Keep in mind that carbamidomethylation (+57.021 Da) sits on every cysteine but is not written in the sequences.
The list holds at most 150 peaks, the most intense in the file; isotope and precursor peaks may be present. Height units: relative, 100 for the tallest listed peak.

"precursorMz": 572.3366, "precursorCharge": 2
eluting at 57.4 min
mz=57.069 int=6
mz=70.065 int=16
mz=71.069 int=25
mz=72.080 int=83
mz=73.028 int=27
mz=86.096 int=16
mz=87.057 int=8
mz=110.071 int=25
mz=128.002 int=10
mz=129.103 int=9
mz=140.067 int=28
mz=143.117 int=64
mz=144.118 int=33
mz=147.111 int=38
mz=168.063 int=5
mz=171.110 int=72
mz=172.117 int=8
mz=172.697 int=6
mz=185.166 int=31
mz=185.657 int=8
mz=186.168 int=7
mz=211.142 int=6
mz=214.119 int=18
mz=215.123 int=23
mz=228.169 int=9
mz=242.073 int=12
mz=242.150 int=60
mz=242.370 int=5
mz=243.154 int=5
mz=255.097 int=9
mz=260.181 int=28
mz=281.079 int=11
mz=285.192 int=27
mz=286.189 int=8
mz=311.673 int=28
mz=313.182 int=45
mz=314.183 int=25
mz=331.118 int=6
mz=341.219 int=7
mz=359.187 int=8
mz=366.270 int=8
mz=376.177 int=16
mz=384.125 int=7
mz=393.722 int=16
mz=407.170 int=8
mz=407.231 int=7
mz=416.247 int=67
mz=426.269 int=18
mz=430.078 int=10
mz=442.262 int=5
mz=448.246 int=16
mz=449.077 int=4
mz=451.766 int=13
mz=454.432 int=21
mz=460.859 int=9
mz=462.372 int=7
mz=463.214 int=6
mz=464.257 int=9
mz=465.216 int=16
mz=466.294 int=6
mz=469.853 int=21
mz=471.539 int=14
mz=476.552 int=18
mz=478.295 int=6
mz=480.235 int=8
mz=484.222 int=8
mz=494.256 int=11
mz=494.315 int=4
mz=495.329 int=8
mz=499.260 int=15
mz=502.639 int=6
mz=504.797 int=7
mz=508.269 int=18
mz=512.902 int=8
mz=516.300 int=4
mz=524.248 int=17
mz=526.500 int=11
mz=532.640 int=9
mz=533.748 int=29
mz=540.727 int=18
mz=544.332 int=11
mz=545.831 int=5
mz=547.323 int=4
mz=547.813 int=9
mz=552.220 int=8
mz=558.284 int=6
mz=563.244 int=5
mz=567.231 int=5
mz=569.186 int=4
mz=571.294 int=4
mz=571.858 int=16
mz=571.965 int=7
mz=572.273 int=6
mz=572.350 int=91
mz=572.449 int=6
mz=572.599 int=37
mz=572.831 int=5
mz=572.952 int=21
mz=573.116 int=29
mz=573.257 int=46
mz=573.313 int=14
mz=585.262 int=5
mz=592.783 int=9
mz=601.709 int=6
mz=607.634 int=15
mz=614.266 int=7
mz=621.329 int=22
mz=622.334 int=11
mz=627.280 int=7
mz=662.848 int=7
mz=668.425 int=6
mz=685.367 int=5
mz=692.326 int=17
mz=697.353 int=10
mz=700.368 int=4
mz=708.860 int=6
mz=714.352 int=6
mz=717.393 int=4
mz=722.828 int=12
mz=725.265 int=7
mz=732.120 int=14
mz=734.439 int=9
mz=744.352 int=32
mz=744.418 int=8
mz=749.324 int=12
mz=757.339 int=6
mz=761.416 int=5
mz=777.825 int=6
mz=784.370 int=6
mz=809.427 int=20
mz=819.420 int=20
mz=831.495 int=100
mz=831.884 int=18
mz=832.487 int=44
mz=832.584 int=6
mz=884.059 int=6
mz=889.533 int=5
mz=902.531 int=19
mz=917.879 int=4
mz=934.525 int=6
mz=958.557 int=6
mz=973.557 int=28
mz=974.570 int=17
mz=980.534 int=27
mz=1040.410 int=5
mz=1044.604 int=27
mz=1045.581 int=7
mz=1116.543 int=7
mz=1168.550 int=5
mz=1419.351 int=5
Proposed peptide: VAAAPLLTPYK
Match confidence: high, 90%
Mods: none | Elemental formula: C55H90N12O14 | Mass error: -9.9 ppm | Bonds covered: 8 of 10 | Neutral mass: 1142.659 Da | Specificity: one end was not made by the enzyme
Fragment assignments: 70.065 -> imm. P; 72.080 -> imm. V; 86.096 -> imm. L/I; 129.103 -> y1-H2O; 143.117 -> a2; 147.111 -> y1; 171.110 -> b2; 214.119 -> internal AAA; 242.150 -> b3; 243.154 -> b3+i; 313.182 -> b4; 407.231 -> y3; 416.247 -> y7(2+); 451.766 -> y8(2+); 508.269 -> y4; 734.439 -> y6; 831.495 -> y7; 902.531 -> y8; 973.557 -> y9; 1044.604 -> y10

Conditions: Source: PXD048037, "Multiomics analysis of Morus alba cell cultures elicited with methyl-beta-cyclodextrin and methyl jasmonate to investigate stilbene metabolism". The sample was obtained from Morus alba. Sample details: material: suspension culture cells; extract: total protein, phenol extraction, tryptic digest. The digestion used trypsin. Fragmentation by CID; spectra measured on 6550 iFunnel Q-TOF LC/MS.